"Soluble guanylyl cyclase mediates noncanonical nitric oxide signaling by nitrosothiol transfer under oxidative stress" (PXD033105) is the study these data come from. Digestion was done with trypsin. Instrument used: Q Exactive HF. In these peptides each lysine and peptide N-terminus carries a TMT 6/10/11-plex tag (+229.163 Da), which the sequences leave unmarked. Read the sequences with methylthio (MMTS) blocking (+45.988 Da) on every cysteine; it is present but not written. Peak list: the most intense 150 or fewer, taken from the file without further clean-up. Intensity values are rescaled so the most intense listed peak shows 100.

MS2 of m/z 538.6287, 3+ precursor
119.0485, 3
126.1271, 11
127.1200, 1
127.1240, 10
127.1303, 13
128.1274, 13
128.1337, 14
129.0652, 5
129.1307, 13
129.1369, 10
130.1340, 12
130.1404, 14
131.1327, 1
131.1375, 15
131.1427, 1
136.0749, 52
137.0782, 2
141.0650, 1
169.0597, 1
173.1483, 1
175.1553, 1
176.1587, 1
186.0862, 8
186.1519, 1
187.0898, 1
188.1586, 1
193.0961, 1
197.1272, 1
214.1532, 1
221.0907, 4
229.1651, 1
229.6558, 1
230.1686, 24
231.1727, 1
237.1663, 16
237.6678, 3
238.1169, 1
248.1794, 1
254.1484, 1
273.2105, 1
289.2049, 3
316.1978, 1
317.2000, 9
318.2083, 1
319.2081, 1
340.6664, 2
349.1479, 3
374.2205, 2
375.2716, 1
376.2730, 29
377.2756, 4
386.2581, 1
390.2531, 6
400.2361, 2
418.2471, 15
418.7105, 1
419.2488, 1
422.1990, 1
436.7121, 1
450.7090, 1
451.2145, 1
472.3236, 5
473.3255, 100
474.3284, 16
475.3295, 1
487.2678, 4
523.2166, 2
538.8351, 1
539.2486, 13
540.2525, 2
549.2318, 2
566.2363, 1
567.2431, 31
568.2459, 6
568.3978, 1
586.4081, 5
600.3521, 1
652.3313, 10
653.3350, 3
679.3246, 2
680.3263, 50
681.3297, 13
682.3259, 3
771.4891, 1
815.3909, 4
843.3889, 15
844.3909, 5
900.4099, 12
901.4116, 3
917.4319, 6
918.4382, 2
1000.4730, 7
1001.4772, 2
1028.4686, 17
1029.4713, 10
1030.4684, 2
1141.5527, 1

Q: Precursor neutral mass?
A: The expression (m/z − 1.00728) × 3 evaluates to 1612.864 Da.

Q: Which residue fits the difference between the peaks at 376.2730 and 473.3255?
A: Spacing 97.0525 -> proline (P), residue mass 97.0528.

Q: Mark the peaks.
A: 473.3255 (y2), 136.0749 (imm Y), 680.3263 (b4), 567.2431 (b3), 376.2730 (y1), 230.1686 (whole tag), 1028.4686 (b7), 474.3284 (y2 iso1), 237.1663 (y2++), 131.1375 (reporter), 418.2471 (b2), 843.3889 (b5), 130.1404 (reporter), 128.1337 (reporter), 127.1303 (reporter), 128.1274 (reporter), 129.1307 (reporter), 681.3297 (b4 iso1), 900.4099 (b6), 130.1340 (reporter), 126.1271 (reporter), 129.1369 (reporter), 652.3313 (a4), 1029.4713 (b7 iso1), 127.1240 (reporter), 317.2000 (b1), 186.0862 (int(GQ)), 1000.4730 (a7), 390.2531 (a2), 568.2459 (b3 iso1), 844.3909 (b5 iso1), 586.4081 (y3), 221.0907 (int(YG)), 377.2756 (y1 iso1), 815.3909 (a5), 289.2049 (a1), 653.3350 (a4 iso1), 237.6678 (y2++ iso1), 901.4116 (b6 iso1), 349.1479 (int(YGQ)), 137.0782 (imm Y iso1), 1001.4772 (a7 iso1), 400.2361 (b2-H2O), 1030.4684 (b7 iso2), 549.2318 (b3-H2O), 419.2488 (b2 iso1), 771.4891 (y5), 475.3295 (y2 iso2), 193.0961 (int(YG-CO)), 1141.5527 (b8), 568.3978 (y3-H2O), 131.1427 (reporter), 131.1327 (reporter), 127.1200 (reporter), 231.1727 (whole tag iso1), 187.0898 (int(GQ) iso1)

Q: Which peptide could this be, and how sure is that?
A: STCLYGQLPK
How sure: very high
Also possible: none

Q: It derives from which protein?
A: Glutathione S-transferase P (Gstp1, P04906, Rattus norvegicus), residues 46 to 55; the same sequence is also encoded elsewhere (other genes: 1).

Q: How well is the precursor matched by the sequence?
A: The m/z calculates to 538.6314, so the error is -4.9 ppm.

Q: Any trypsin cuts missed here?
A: No.

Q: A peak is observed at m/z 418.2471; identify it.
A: At m/z 418.2471: b2, corresponding to the first 2 residues (ST), charge 1+.